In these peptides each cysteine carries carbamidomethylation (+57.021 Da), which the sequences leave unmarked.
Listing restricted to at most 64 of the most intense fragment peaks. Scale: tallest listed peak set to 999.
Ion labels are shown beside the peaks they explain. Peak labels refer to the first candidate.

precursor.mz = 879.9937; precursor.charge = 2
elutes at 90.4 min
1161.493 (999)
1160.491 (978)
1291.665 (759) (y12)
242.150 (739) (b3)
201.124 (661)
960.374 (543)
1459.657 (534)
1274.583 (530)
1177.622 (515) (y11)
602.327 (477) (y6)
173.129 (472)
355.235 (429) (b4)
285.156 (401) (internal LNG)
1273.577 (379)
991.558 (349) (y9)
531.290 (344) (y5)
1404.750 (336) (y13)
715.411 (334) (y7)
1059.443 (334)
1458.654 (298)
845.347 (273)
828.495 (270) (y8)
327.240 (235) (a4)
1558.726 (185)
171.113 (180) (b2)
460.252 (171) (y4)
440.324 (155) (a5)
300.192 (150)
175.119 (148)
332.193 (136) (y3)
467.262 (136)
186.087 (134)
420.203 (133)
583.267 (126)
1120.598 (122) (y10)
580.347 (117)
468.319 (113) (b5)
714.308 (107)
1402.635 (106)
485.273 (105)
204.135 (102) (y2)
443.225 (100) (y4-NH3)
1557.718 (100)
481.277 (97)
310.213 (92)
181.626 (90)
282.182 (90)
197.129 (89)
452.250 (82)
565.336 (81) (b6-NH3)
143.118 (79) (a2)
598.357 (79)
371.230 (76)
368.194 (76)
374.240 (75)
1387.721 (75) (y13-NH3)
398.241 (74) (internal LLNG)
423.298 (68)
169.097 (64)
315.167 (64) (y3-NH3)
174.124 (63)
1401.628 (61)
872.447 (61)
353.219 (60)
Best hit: GLALLNGEYLLAAQQGK - 0.99
Formula: C79H131N21O24 | Monoisotopic mass: 1757.9676 Da | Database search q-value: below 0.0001 | Measured neutral mass: 1757.973 Da | Order not shown by the fragments: G1-L2, G16-K17
Likely interfering peptide: TVVGQITVDMMYGGMR (2+, m/z 879.43): 175.119 y1 | 201.124 b2 | 300.192 b3 | 420.203 y4 | 485.273 b5 | 583.267 y5 | 598.357 b6 | 714.308 y6 | 845.347 y7 | 960.374 y8 | 1059.443 y9 | 1160.491 y10 | 1273.577 y11 | 1401.628 y12 | 1458.654 y13 | 1557.718 y14

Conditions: Derived from Cricetulus griseus. The sample was digested using trypsin. Fragmentation was carried out by HCD, with Orbitrap Eclipse as the instrument.